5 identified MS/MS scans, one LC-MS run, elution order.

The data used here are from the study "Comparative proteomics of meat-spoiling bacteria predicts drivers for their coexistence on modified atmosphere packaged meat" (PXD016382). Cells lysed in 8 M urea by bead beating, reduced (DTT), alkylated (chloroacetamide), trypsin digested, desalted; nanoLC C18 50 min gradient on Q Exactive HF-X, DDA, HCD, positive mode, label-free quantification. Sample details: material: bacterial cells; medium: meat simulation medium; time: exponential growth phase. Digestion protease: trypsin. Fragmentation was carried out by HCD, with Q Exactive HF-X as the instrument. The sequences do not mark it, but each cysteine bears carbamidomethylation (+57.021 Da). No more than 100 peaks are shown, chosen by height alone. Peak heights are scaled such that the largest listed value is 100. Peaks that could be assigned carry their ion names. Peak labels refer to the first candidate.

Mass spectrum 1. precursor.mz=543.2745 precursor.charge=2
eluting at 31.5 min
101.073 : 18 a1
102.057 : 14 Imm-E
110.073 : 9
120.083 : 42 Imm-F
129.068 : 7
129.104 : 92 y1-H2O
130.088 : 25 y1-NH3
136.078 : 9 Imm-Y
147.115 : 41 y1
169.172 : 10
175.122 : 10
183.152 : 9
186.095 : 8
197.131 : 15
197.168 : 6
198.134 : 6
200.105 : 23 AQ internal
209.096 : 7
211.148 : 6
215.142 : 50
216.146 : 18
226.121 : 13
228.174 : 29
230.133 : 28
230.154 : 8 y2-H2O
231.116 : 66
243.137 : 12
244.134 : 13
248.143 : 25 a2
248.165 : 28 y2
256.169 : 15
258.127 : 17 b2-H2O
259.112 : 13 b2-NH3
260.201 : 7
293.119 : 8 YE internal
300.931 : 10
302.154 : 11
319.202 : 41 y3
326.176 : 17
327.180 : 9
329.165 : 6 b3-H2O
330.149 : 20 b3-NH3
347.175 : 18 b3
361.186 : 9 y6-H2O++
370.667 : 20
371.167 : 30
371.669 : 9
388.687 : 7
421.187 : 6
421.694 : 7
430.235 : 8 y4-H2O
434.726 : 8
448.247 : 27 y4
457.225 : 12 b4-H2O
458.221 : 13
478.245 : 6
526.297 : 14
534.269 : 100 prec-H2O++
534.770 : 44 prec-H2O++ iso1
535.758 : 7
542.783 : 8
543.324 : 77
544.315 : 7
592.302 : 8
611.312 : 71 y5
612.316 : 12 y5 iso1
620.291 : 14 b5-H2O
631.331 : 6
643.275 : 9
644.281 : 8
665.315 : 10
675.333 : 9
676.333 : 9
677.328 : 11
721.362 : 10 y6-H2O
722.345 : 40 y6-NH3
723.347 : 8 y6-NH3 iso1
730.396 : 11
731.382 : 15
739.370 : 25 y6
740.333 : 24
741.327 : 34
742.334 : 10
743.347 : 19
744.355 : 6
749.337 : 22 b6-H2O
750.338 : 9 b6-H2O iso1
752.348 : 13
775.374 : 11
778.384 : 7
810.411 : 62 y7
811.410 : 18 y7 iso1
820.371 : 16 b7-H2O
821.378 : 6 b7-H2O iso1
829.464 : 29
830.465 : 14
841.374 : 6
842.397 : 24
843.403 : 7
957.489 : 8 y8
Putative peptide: QFAQYEATK
Est. probability: 0.99
Intensity explained: 52%
Protein: NAD(P)/FAD-dependent oxidoreductase (RAK27_00695, A0AAW9K4A7)
Species: Carnobacterium maltaromaticum
Measured neutral mass: 1084.534 Da

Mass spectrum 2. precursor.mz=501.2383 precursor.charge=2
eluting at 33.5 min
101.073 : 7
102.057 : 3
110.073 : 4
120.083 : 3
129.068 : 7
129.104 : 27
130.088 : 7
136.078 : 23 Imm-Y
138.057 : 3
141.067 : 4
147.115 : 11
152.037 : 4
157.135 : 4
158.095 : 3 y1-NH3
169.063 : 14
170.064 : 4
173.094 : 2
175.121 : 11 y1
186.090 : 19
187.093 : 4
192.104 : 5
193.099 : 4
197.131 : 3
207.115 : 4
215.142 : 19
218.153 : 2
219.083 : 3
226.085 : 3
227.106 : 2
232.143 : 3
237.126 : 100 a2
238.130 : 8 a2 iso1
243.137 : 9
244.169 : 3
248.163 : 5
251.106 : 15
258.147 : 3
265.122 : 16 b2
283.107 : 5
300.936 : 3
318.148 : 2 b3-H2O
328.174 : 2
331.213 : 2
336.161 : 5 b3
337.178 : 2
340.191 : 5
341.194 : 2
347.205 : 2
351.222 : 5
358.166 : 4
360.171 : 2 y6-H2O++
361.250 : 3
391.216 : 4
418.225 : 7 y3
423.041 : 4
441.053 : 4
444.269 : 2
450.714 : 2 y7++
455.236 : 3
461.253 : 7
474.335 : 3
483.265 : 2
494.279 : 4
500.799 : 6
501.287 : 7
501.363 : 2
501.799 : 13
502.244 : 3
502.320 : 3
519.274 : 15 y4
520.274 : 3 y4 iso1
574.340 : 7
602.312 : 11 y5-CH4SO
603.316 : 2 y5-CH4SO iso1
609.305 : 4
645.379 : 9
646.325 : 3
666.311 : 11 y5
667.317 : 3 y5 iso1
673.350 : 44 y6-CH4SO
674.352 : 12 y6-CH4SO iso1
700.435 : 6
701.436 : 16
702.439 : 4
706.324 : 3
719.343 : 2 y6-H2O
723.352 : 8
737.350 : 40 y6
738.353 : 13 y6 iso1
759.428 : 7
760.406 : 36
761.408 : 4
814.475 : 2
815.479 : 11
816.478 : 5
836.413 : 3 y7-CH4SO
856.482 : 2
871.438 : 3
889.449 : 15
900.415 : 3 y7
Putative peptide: TYAM(+15.99)TGWR
Est. probability: 0.99
Intensity explained: 43%
Measured neutral mass: 1000.462 Da
Likely co-fragmented peptide: IEDALNATR, 2+, precursor 501.77. Ions: 243.137 [b2], 358.166 [b3], 461.253 [y4], 574.340 [y5], 645.379 [y6], 760.406 [y7], 889.449 [y8]

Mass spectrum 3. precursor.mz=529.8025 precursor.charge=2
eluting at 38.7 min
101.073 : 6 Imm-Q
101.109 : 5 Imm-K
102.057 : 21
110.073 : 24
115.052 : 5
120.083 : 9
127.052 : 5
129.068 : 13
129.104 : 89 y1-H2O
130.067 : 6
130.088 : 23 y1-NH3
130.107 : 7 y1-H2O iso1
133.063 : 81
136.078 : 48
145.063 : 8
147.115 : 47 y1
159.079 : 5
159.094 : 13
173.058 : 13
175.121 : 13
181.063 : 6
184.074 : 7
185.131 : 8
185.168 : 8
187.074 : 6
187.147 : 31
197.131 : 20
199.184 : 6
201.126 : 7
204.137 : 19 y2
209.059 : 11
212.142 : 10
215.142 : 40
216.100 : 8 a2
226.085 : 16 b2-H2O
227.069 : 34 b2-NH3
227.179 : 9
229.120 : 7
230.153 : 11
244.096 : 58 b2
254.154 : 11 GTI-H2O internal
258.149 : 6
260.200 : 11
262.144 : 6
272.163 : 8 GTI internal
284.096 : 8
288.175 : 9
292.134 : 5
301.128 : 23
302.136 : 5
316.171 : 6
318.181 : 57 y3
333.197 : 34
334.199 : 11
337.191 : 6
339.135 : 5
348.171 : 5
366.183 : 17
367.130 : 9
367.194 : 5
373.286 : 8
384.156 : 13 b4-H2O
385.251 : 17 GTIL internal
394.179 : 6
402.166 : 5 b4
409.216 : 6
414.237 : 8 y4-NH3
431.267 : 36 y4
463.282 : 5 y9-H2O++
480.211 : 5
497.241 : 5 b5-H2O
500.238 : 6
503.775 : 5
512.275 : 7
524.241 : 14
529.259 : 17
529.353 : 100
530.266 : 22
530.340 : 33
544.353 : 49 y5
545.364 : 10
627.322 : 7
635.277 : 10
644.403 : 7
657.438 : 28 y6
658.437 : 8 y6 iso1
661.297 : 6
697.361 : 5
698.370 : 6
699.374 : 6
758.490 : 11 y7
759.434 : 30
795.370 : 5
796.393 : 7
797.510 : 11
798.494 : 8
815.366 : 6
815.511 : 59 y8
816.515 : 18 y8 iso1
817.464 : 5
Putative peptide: DQGTILINGK
Est. probability: 0.99
Intensity explained: 40%
Protein: Sugar ABC transporter ATP-binding protein (RAK27_09705, A0AAW9JWE7)
Species: Carnobacterium maltaromaticum
Measured neutral mass: 1057.590 Da

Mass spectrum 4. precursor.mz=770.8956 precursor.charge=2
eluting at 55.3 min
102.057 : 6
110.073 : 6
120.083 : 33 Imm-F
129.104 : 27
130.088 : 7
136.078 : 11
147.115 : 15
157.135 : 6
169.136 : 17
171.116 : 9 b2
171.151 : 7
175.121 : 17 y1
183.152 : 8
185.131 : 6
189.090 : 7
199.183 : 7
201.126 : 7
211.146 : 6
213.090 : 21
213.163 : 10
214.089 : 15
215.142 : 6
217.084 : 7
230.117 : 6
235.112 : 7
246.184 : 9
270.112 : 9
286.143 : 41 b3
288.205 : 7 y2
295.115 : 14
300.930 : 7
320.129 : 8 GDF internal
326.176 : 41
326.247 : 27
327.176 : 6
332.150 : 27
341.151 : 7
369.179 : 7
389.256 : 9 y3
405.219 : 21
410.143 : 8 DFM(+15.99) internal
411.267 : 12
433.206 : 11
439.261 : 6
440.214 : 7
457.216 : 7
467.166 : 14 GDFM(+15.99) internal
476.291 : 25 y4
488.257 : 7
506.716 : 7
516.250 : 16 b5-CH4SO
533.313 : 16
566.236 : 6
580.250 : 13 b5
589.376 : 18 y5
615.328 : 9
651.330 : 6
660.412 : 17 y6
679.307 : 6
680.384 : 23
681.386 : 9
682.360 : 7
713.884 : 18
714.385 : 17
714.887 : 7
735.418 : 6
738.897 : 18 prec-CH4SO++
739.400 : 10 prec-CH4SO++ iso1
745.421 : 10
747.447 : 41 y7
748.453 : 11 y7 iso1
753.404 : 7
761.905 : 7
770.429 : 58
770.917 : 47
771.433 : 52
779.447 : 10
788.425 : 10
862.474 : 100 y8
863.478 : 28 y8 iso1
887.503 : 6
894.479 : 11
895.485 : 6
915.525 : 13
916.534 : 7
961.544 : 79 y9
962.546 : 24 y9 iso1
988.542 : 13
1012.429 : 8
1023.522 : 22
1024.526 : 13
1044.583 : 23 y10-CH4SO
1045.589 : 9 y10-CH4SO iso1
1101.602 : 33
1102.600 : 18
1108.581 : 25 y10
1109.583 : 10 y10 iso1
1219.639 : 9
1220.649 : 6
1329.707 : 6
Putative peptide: LGDFM(+15.99)VDSALSTLR
Est. probability: 0.99
Intensity explained: 39%
Protein: GTPase Era (era, A0AAW9JWF4)
Species: Carnobacterium maltaromaticum
Measured neutral mass: 1539.777 Da

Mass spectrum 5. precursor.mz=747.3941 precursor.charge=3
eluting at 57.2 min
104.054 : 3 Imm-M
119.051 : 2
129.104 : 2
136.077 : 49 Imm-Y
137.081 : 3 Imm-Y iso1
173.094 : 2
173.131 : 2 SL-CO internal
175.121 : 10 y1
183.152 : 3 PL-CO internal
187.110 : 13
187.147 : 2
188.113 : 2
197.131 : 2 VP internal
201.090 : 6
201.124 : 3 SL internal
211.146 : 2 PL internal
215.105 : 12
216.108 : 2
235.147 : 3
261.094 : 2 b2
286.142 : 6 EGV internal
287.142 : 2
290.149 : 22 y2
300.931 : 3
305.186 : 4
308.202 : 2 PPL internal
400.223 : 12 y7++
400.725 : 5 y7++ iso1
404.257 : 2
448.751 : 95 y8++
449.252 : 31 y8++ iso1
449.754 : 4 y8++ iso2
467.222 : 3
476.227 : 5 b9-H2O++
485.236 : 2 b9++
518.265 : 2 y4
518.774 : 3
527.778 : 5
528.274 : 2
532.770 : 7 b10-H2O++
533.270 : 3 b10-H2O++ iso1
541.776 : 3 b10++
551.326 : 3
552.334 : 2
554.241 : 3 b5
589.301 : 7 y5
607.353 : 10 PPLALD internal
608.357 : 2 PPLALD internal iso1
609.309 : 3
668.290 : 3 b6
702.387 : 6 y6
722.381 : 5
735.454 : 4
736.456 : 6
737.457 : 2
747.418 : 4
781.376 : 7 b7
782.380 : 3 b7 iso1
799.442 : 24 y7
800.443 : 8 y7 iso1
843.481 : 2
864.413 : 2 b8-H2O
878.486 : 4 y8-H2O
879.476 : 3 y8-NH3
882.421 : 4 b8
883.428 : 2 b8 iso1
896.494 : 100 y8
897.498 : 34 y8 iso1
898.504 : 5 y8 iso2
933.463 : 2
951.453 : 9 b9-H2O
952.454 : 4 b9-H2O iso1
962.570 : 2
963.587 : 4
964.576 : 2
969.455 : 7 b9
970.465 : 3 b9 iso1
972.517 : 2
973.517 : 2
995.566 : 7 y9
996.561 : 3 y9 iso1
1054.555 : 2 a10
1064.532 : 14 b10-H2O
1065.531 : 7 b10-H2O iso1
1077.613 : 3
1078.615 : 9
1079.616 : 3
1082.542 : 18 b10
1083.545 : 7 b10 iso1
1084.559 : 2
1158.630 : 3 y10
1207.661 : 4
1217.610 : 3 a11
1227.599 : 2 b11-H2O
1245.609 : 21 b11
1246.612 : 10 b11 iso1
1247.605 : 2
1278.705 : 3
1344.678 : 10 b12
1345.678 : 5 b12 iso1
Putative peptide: MEGVHNLTSLYVPPLALDDR
Est. probability: 0.99
Intensity explained: 82%
Protein: MazG nucleotide pyrophosphohydrolase domain-containing protein (RAK27_04195, A0AAW9JN55)
Species: Carnobacterium maltaromaticum
Measured neutral mass: 2239.160 Da